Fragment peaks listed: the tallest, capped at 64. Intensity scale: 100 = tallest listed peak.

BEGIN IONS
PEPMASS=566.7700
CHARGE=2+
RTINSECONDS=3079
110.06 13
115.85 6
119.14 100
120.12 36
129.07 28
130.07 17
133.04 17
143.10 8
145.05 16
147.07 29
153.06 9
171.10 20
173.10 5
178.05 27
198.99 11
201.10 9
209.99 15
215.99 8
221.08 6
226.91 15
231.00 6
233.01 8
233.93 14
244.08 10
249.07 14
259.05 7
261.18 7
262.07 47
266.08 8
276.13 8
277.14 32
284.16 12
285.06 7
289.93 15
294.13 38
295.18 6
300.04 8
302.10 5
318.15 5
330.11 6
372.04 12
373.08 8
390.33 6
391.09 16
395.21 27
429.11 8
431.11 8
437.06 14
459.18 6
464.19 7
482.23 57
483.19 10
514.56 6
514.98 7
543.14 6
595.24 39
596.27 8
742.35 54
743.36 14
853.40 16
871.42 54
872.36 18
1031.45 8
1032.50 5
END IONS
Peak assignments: 129.07 [y1-H2O], 147.07 [y1], 233.93 [a2], 244.08 [b2-H2O], 262.07 [b2], 276.13 [y2-H2O], 277.14 [y2-NH3], 294.13 [y2], 391.09 [b3], 395.21 [y3], 464.19 [y4-H2O], 482.23 [y4], 483.19 [y4 isotope], 595.24 [y5], 596.27 [y5 isotope], 742.35 [y6], 743.36 [y6 isotope], 853.40 [y7-H2O], 871.42 [y7], 872.36 [y7 isotope], 1031.45 [y8], 1032.50 [y8 isotope]
Call: TC[+57.0215]EFLSTFK
Estimated probability: 0.99
Mods: carbamidomethylation on C2 | Monoisotopic mass: 1131.5270 Da | Intensity explained: 50% | Bonds covered: 8 of 8 | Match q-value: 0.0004 | Precursor neutral mass: 1131.525 Da

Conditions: Proteins were proteolysed with trypsin. The spectra were recorded with HCD fragmentation. Fragments were measured at unit resolution, so match them within 0.5 m/z.